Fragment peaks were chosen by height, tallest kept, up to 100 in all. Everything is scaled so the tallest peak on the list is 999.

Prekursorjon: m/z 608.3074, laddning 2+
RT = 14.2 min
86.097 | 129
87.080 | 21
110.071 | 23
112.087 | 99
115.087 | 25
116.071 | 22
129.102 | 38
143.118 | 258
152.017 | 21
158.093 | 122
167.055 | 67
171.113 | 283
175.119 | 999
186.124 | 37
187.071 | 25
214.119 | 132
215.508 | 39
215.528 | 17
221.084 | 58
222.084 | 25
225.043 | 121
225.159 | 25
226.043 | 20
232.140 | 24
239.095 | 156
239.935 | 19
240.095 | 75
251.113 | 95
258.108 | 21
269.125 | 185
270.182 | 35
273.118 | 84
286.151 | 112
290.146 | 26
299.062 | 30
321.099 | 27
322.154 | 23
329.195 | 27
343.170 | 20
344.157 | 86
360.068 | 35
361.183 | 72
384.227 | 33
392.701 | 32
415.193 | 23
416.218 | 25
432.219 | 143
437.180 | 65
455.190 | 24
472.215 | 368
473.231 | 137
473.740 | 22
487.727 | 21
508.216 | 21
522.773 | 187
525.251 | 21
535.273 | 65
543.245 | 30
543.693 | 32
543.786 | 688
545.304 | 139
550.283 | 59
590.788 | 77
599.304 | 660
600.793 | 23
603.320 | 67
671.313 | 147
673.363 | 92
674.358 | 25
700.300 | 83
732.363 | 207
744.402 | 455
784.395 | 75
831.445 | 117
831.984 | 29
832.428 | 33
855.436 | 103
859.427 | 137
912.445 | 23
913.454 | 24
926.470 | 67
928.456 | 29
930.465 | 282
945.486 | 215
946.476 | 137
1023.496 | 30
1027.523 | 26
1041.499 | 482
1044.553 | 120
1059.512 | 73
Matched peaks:
m/z 175.119: y1
m/z 290.146: y2
m/z 361.183: y3
m/z 432.219: y4
m/z 545.304: y5
m/z 673.363: y6
m/z 744.402: y7
m/z 859.427: y8
m/z 930.465: y9
m/z 543.786: y10++
m/z 286.151: b2
m/z 472.215: b4
m/z 671.313: b6
m/z 784.395: b7
m/z 392.701: b7++
m/z 855.436: b8
m/z 926.470: b9
m/z 1041.499: b10
m/z 158.093: y1-NH3
m/z 273.118: y2-NH3
m/z 343.170: y3-H2O
m/z 344.157: y3-NH3
m/z 415.193: y4-NH3
m/z 912.445: y9-H2O
m/z 535.273: y10-NH3++
m/z 269.125: b2-NH3
m/z 455.190: b4-NH3
m/z 329.195: a3
m/z 599.304: p-H2O++
m/z 187.071: int(AD)
m/z 258.108: int(ADA)
m/z 384.227: int(AQLA)
m/z 86.097: imm L/I
m/z 112.087: imm R-NH3
m/z 913.454: y9-H2O iso1
Candidate peptides:
#1 ERADAQLAADR: confident, 99%
Mods: none; Elemental formula: C48H82N18O19; Calculated mass: 1214.6004 Da; Cleavages seen: 10 of 10; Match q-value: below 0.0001; Observed mass: 1214.600 Da; Residues whose order the peaks leave open: none

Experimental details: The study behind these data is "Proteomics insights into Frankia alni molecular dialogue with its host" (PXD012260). Sample: Frankia alni ACN14a. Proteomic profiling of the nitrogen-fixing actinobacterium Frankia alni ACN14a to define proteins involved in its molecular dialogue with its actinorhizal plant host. Recorded for this sample: strain: ACN14a. Digestion of the proteins employed trypsin. Spectra from Q Exactive.